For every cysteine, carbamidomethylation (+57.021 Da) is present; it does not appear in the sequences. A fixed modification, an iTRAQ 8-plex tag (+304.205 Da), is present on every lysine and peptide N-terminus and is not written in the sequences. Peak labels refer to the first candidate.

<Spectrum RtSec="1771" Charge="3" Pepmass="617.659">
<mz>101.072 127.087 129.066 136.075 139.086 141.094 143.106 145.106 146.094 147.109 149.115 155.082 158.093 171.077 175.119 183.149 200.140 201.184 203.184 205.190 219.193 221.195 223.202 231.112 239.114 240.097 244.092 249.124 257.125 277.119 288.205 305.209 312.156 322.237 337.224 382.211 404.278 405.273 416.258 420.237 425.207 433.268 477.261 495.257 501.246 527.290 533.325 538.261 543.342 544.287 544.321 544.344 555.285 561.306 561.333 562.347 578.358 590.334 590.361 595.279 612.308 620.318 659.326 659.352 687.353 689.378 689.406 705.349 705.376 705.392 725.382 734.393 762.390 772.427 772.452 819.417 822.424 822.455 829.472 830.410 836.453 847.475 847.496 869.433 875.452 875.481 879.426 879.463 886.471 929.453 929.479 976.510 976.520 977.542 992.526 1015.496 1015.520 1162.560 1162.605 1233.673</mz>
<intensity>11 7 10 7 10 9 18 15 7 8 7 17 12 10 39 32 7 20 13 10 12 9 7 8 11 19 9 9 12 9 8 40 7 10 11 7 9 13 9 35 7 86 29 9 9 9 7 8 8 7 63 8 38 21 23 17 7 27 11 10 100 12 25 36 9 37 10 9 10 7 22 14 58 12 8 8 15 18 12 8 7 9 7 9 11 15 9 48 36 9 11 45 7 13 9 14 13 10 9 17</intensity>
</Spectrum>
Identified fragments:
* 175.119 = y1
* 288.205 = y2
* 416.258 = y3
* 544.321 = y4
* 659.352 = y5
* 772.427 = y6
* 886.471 = y7
* 1015.520 = y8
* 1162.605 = y9
* 433.268 = b1
* 561.333 = b2
* 689.378 = b3
* 836.453 = b4
* 158.093 = y1-NH3
* 527.290 = y4-NH3
* 869.433 = y7-NH3
* 819.417 = b4-NH3
* 405.273 = a1
* 533.325 = a2
* 101.072 = imm(Q)
Suggested sequence: QQQFENLDQQLR (almost certain)
Modifications: only the fixed ones
Share of listed intensity explained: 27%
Bonds covered: 11 of 11
From protein: Sorting nexin-2 (SNX2, A0ABI7YB64)
Residues: 354-365
Species: Felis catus

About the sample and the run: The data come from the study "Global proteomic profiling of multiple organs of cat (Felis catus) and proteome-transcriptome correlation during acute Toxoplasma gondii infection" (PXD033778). Species: Felis catus. The sample: time: 7 days post-infection. Digested with trypsin. MS/MS acquired on TripleTOF 5600.